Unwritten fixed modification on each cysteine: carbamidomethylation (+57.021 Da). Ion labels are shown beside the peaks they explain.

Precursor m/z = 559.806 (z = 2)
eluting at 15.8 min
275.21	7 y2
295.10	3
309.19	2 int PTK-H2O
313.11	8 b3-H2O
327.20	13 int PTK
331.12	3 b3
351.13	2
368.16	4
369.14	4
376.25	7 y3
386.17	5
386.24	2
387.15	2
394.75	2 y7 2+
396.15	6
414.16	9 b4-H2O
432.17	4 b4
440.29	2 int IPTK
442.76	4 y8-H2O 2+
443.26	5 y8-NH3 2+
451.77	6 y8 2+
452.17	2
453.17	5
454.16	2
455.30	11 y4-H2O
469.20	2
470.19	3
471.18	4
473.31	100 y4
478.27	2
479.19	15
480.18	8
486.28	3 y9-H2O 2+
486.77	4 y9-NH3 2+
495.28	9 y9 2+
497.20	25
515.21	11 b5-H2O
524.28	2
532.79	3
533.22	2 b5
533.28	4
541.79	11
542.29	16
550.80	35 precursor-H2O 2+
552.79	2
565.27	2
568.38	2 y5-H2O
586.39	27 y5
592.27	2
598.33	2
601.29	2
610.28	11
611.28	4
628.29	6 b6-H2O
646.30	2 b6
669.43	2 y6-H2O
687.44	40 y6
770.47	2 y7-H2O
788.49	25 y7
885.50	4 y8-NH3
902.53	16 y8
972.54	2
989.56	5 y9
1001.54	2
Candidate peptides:
1. ESNTTIPTKK (prob. 99%)
Calculated mass: 1117.5979 Da
Explained intensity: 71%
Backbone bonds with an ion: 8 of 9
Peptide ends: one end was not made by the enzyme
Order not fixed by the main ion series: none

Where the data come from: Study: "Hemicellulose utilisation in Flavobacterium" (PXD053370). The sample comes from Flavobacterium sp. F52. Recorded for this sample: strain: DSM2064 (UW101); material: whole cells; medium: minimal A medium with xyloglucan. The peptides result from digestion with trypsin. Spectra were acquired on Orbitrap Fusion.